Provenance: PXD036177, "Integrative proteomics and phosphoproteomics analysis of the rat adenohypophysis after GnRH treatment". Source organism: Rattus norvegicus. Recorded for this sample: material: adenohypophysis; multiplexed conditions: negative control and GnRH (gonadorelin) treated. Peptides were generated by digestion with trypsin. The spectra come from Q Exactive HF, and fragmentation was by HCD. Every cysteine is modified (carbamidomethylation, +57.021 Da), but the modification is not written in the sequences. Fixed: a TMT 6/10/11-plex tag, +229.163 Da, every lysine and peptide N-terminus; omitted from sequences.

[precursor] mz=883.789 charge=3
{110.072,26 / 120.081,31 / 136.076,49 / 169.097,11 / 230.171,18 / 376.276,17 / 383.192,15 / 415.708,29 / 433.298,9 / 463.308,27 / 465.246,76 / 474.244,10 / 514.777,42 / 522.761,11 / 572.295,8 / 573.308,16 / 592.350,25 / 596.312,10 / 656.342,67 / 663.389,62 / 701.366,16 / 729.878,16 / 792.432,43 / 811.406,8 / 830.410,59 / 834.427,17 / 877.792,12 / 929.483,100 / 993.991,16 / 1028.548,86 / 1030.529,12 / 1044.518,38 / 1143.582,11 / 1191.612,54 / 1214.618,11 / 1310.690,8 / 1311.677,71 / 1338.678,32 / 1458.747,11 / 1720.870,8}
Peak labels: y1 376.276 | y2 463.308 | y3 592.350 | y4 663.389 | y5 792.432 | y6 2+ 465.246 | y7 1044.518 | y7 2+ 522.761 | y8 1143.582 | y8 2+ 572.295 | y9 1214.618 | y10 1311.677 | y10 2+ 656.342 | y11 1458.747 | y11 2+ 729.878 | y12 2+ 811.406 | b2 474.244 | b3 573.308 | b4 701.366 | b5 830.410 | b6 929.483 | b7 1028.548 | b8 1191.612 | b9 1338.678 | b13 1720.870 | b15 2+ 993.991 | a9 1310.690 | prec-H2O 3+ 877.792 | internal-PA 169.097 | internal-PAVD 383.192 | imm H 110.072 | imm F 120.081 | imm Y 136.076 | cleaved tag 230.171
Suggested sequence: DEVQEVVYFPAVDHEAESK (99%)
Mods: only the fixed ones | Chemical formula: C113[13C]8H183N25[15N]2O39 | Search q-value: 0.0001 | Organism: Rattus norvegicus